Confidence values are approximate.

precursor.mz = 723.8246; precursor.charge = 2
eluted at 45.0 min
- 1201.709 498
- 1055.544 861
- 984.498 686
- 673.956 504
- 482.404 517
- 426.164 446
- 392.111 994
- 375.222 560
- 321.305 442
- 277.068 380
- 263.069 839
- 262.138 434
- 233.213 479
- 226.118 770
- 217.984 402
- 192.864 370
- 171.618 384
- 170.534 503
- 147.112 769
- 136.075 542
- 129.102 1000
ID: M[Oxidation]DEAAFYDLIDK - 0.99
Modified residues: oxidation on M1 | Calculated monoisotopic mass: 1445.6384 Da | Error: -2.6 ppm | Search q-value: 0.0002 | Measured neutral mass: 1445.635 Da | Order not shown by the fragments: M1-D2, A5-L9
Fragment ions:
- 1201.709 498 ?
- 1055.544 861 y9
- 984.498 686 y8
- 673.956 504 ?
- 482.404 517 ?
- 426.164 446 FYD internal
- 392.111 994 b3
- 375.222 560 y3
- 321.305 442 ?
- 277.068 380 ?
- 263.069 839 b2
- 262.138 434 y2
- 233.213 479 ?
- 226.118 770 ?
- 217.984 402 ?
- 192.864 370 ?
- 171.618 384 ?
- 170.534 503 ?
- 147.112 769 y1
- 136.075 542 imm Y
- 129.102 1000 y1-H2O

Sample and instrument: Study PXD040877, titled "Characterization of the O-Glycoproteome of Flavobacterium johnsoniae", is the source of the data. The specimen is from Flavobacterium johnsoniae UW101. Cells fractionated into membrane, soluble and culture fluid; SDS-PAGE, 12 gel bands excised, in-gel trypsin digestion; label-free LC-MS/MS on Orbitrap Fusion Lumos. Experimental condition: strain: UW101; extract: SDS-PAGE gel bands, trypsin digest. Enzyme used for proteolysis: trypsin. Acquisition instrument: Orbitrap Fusion Lumos.